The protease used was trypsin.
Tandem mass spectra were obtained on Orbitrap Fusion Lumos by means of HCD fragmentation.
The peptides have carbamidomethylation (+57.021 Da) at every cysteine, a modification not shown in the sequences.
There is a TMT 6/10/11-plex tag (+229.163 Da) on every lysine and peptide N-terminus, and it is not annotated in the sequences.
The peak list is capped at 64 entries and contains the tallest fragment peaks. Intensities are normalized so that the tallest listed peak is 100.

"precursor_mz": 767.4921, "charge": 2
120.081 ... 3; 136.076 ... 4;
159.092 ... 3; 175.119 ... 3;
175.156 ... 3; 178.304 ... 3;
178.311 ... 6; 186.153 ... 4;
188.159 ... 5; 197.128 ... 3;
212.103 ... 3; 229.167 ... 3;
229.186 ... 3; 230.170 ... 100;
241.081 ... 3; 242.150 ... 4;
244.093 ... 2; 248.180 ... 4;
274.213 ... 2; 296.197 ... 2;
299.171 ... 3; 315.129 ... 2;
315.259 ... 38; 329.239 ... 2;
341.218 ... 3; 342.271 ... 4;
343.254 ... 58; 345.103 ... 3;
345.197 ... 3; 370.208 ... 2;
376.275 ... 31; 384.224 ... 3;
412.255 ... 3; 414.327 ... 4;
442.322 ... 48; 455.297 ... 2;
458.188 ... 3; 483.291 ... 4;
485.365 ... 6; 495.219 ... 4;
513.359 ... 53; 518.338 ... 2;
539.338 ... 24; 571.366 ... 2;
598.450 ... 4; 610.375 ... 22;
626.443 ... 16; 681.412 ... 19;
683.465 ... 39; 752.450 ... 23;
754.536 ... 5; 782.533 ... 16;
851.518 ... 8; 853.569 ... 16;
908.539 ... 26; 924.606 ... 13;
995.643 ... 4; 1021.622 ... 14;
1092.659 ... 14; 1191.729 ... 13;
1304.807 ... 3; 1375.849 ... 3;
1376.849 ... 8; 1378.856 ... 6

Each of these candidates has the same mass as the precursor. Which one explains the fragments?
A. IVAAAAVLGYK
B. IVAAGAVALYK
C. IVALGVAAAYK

C

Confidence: almost certain, 99%
Fragment ions:
mz,ion
376.275,y1
539.338,y2
610.375,y3
681.412,y4
752.450,y5
851.518,y6
908.539,y7
1021.622,y8
1092.659,y9
1191.729,y10
343.254,b1
442.322,b2
513.359,b3
626.443,b4
683.465,b5
782.533,b6
853.569,b7
924.606,b8
995.643,b9
315.259,a1
414.327,a2
485.365,a3
598.450,a4
754.536,a6
242.150,internal ALG
299.171,internal GVAA
341.218,internal VALG
136.076,Y immonium
230.170,cleaved tag